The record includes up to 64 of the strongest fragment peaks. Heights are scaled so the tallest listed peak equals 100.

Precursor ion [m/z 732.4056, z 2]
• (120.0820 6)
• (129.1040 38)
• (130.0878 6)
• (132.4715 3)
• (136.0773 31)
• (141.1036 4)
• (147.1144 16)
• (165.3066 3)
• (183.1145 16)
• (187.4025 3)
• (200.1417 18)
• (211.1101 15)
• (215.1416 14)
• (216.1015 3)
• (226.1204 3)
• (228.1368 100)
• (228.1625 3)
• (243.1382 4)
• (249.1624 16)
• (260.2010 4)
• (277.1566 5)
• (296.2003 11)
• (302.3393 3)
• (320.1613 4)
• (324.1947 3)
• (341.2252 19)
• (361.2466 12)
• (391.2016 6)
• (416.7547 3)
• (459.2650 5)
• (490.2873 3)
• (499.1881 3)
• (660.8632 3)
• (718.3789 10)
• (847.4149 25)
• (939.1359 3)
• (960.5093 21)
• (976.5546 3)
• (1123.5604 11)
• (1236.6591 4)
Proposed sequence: unidentified

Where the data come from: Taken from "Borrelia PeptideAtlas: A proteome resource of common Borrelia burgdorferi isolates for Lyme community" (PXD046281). Organism: Borreliella burgdorferi. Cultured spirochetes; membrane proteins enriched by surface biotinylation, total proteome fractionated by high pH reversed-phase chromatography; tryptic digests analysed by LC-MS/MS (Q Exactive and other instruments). Conditions of this sample: strain: B31; time: stationary phase; method: Q Exactive.